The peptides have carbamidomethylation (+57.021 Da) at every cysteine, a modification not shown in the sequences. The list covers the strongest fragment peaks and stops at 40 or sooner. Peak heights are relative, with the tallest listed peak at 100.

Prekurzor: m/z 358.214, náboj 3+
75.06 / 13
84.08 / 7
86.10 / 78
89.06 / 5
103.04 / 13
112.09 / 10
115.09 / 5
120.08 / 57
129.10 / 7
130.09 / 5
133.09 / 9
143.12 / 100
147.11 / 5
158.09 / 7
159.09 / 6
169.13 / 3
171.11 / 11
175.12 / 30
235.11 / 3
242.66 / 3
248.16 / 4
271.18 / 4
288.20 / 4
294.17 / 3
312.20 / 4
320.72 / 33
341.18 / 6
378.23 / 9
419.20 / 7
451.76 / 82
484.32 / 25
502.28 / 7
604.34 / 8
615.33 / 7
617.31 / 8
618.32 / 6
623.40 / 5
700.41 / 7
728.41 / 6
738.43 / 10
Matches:
  GIFDRPVLR, almost certain, 99%
Mods: none | Matched intensity: 77% | Cleavages seen: 6 of 8 | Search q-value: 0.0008 | Species: Dreissena polymorpha | Observed mass: 1071.620 Da
Peak annotations:
175.12	y1
288.20	y2
484.32	y4
242.66	y4^2+
320.72	y5^2+
378.23	y6^2+
451.76	y7^2+
171.11	b2
158.09	y1-NH3
271.18	y2-NH3
623.40	y5-NH3
312.20	y5-NH3^2+
738.43	y6-NH3
143.12	a2
419.20	internal FDR
86.10	immonium L/I
112.09	immonium R-NH3
120.08	immonium F

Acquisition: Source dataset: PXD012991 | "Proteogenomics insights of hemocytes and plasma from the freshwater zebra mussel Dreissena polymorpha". Organism of origin: Dreissena polymorpha. The proteins underwent trypsin digestion. Recorded on Q Exactive.